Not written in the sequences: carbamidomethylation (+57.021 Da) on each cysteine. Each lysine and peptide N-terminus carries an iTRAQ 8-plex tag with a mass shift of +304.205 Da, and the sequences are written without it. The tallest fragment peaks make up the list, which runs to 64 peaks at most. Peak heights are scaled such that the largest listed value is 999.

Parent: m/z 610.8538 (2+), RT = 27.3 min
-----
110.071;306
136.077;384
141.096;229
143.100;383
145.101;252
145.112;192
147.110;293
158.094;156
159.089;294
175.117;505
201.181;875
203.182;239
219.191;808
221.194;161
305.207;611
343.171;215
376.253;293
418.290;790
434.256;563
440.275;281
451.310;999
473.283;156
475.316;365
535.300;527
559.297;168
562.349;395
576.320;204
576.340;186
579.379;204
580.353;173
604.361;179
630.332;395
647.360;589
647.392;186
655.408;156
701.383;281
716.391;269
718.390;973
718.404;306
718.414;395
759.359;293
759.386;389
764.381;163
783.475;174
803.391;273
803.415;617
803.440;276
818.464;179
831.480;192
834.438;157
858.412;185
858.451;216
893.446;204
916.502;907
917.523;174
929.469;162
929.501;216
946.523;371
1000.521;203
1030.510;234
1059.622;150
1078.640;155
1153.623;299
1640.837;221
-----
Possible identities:
* ISGWLQGR - 0.98
Modified residues: only the fixed ones
Formula: C48[13C]7H89N16[15N]O14
Mass error: -4.1 ppm
Intensity explained: 16%
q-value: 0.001
Ions assigned: 418.290: b1 | 803.415: y7 | 175.117: y1 | 562.349: b3 | 159.089: immonium W | 716.391: y6 | 343.171: y3-17 | 473.283: y4 | 158.094: y1-17

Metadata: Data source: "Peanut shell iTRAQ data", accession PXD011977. Sample organism: Arachis hypogaea. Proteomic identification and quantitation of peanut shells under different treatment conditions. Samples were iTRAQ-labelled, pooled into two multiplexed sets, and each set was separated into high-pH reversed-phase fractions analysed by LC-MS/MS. Sample conditions: run type: fraction series; material: shell; extract: high-pH reversed-phase peptide fraction; itraq channels: mixed treatment conditions. The proteins had been digested by trypsin. Measurements were performed with TripleTOF 5600 as the instrument.